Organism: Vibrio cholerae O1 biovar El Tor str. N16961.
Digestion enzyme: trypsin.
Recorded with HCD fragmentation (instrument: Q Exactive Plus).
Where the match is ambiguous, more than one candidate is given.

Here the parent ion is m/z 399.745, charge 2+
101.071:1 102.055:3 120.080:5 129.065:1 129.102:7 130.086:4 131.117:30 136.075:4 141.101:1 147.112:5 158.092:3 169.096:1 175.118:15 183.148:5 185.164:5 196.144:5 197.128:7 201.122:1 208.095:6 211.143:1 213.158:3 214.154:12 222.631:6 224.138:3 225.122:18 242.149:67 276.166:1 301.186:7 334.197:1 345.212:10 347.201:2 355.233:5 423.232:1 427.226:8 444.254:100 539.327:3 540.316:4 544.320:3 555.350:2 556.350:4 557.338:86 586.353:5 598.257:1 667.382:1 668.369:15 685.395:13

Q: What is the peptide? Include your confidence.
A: LQLPATR
Certainty: high, 99%

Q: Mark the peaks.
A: 175.118 y1 +R; 276.166 y2 +T; 347.201 y3 +A; 444.254 y4 +P; 222.631 y4++; 557.338 y5 +L; 685.395 y6 +Q; 242.149 b2 +LQ; 355.233 b3 +L; 158.092 y1-NH3; 427.226 y4-NH3; 539.327 y5-H2O; 540.316 y5-NH3; 667.382 y6-H2O; 668.369 y6-NH3; 334.197 y6-H2O++; 224.138 b2-H2O; 225.122 b2-NH3; 214.154 a2; 141.101 int(PA-CO); 169.096 int(PA); 183.148 int(LP-CO); 211.143 int(LP); 101.071 immonium Q

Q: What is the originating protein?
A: DUF2835 domain-containing protein (VC_1493, Q9KRZ0), residues 42 to 48.

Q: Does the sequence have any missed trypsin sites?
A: None were missed.